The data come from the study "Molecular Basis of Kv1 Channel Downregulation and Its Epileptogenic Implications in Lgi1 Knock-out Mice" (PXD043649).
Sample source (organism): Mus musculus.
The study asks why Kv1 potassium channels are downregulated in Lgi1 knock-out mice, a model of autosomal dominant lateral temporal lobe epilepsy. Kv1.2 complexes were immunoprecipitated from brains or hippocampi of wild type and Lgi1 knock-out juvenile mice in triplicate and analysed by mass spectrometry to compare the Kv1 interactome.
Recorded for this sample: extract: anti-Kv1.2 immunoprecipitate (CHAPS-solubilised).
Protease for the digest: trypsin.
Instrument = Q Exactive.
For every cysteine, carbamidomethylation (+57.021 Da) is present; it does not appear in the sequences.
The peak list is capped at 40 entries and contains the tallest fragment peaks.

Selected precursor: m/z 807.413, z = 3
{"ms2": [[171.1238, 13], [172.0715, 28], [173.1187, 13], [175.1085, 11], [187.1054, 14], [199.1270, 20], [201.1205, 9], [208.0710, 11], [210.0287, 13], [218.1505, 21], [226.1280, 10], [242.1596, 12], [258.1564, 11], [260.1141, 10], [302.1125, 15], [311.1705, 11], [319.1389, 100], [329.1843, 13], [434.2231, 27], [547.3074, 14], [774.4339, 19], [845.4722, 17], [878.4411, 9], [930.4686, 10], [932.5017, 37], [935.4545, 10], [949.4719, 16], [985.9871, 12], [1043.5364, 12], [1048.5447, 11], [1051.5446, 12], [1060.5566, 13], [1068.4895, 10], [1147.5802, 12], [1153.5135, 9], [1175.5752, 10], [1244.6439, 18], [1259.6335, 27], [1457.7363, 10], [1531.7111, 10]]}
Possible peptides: no confident match